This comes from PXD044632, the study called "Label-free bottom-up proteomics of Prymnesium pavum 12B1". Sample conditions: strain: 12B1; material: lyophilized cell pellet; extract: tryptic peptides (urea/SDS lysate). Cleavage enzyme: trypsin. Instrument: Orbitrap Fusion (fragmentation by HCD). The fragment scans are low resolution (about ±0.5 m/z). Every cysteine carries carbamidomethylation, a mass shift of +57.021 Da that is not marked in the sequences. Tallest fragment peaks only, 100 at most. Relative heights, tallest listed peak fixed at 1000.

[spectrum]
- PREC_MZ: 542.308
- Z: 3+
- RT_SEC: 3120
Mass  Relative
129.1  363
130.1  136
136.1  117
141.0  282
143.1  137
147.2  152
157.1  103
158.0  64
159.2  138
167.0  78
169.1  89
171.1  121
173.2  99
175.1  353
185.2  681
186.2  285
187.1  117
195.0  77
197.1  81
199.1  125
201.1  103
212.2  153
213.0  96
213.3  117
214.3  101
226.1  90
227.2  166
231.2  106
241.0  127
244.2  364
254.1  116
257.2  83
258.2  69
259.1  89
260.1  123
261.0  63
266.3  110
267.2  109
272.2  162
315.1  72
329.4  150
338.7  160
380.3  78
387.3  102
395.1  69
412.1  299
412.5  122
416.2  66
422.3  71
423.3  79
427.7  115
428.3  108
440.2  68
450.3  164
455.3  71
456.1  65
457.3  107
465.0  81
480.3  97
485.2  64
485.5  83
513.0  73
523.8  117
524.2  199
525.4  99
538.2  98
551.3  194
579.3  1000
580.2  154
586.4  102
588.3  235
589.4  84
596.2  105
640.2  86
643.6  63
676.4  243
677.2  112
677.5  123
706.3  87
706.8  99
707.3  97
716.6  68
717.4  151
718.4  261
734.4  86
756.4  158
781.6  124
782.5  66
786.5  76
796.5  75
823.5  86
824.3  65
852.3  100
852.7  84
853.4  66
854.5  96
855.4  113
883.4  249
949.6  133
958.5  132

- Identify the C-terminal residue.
  Lysine (K)

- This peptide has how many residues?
  Length: 17 residues.

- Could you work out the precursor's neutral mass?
  1623.902 Da, from (m/z − 1.00728) × 3.

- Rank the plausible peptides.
  RPPVEPPAGGAALPAPK (almost certain)

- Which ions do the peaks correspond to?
  129.1,y1-H2O or a1
147.2,y1
227.2,y2-NH3
244.2,y2
254.1,b2
315.1,y3
338.7,b6^2
387.3,b7^2
422.3,a4
450.3,b4
523.8,y12^2
525.4,y5
579.3,b5
580.2,b5 iso1
588.3,y13^2
676.4,b6
756.4,b7-NH3
949.6,y11
958.5,b10